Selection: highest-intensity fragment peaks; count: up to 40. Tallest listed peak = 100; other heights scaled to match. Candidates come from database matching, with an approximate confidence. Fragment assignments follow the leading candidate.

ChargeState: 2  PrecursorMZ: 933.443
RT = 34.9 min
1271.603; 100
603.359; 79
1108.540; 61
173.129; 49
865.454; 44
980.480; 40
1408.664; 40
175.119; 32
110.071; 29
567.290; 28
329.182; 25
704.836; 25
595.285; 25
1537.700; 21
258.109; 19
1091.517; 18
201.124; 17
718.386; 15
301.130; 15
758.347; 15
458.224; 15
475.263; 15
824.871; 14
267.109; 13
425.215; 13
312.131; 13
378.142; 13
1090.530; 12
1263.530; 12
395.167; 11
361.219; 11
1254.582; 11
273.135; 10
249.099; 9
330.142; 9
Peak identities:
  175.12 y1
  361.22 y3
  475.26 y4
  603.36 y5
  718.39 y6
  865.45 y7
  980.48 y8
  1108.54 y9
  1271.60 y10
  1408.66 y11
  704.84 y11 2+
  1537.70 y12
  201.12 b2
  329.18 b3
  458.22 b4
  595.29 b5
  758.35 b6
  1263.53 b10
  1090.53 y9-H2O
  1091.52 y9-NH3
  1254.58 y10-NH3
  824.87 y13-NH3 2+
  173.13 a2
  567.29 a5
  249.10 internal-EH-H2O
  258.11 internal-QE
  267.11 internal-EH
  273.14 internal-HY-CO
  301.13 internal-HY
  395.17 internal-QEH
  110.07 H immonium
Matches:
#1 TVQEHYQDFDKNSVR 99%
Modified residues: none | Elemental formula: C80H120N24O28 | Calculated monoisotopic mass: 1864.8704 Da | Species: Homo sapiens | Observed mass: 1864.871 Da | Stretches of unproven order: T1-V2, S13-V14

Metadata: The sample analysed here came from Homo sapiens. Experimental condition: clinical group: histologically normal; time: adult; material: liver; extract: SDS-PAGE gel protein fractionation; method: gel fractionation, LTQ Orbitrap Elite; fraction: 11. Protease used: trypsin. The peptide ions were fragmented by HCD.